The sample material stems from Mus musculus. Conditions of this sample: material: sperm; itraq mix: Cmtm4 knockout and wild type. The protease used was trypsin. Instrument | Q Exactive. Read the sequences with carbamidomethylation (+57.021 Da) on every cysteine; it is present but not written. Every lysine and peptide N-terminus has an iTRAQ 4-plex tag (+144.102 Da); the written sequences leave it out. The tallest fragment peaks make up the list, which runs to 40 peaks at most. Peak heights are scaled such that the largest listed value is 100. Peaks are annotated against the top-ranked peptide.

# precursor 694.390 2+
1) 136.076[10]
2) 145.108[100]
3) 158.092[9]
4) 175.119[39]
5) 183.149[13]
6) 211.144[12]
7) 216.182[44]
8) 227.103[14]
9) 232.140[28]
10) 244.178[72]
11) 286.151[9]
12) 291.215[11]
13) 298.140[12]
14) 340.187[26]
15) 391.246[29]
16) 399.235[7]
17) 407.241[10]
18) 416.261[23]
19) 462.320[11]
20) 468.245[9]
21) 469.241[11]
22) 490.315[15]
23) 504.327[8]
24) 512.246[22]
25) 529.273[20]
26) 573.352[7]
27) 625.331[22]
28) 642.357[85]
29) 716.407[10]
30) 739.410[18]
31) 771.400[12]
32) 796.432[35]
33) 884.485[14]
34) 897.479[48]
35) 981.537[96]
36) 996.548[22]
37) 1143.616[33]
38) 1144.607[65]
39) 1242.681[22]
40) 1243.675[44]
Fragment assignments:
ion	m/z
y1 +R	175.119
y3 +LQ	416.261
y5 +PE	642.357
y6 +E	771.400
y7 +L	884.485
y8 +P	981.537
y9 +Y	1144.607
b1 +V	244.178
b2 +Y	407.241
y1-NH3	158.092
y2-NH3	286.151
y3-NH3	399.235
y5-NH3	625.331
a1	216.182
internal-PL-CO	183.149
internal-PL	211.144
internal-EP	227.103
internal-PLE	340.187
internal-PELQ	468.245
imm(Y)	136.076
cleaved tag	145.108
Possible identities: {"VYPLEPELQR": 0.99}
Chemical formula: C61[13C]3H102N15[15N]O18
Theoretical neutral mass: 1386.7629 Da
Observed mass: 1386.765 Da
Stretches of unproven order: P6-E7, L8-Q9